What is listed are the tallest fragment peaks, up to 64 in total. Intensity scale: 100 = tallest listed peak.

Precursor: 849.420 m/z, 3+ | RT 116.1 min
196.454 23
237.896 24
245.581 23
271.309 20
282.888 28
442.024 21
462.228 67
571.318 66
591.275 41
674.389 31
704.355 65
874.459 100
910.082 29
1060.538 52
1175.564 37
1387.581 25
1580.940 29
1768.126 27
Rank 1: YPALTKPENEDIDWGLLEGETR (strong)
Mods: none
Elemental formula: C113H172N28O39
Intensity explained: 56%
Cleavages seen: 7 of 21
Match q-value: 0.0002
Protein's organism: Sparus aurata
Neutral mass: 2545.238 Da
Order not shown by the fragments: Y1-K6, P7-I12, G15-L16, G19-R22
Matched peaks:
462.228 → y4
591.275 → y5
674.389 → b6
704.355 → y6
874.459 → y8
1060.538 → y9
1175.564 → y10

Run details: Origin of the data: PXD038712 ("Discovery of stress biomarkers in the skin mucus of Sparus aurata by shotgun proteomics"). Sample from Sparus aurata. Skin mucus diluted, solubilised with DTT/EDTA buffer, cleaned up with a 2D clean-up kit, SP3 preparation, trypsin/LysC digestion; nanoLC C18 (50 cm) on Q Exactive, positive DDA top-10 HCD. Sample conditions: material: skin mucus; treatment: hypoxia. The digestion used trypsin. The mass spectrometer was Q Exactive.